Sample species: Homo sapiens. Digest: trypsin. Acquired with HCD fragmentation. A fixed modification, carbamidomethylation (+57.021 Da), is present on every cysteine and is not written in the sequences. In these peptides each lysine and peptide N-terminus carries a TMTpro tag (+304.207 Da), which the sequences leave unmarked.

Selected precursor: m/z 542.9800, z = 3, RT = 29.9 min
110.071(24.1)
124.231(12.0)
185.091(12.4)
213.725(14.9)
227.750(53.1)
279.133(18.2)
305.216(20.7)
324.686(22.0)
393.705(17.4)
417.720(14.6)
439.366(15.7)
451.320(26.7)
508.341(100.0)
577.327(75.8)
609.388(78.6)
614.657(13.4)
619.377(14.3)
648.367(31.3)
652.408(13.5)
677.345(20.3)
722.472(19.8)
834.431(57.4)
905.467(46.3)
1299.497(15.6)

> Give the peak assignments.
- 451.32: y1
- 508.34: y2
- 609.39: y3
- 722.47: y4
- 577.33: b3
- 648.37: b4
- 834.43: b6
- 905.47: b7
- 305.22: intact tag

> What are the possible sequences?
SQGAEGALTGK
ID confidence: very strong, 99%
Other contenders: -

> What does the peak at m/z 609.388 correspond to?
That's y3 at m/z 609.388, in other words the last 3 residues (TGK), charge 1+.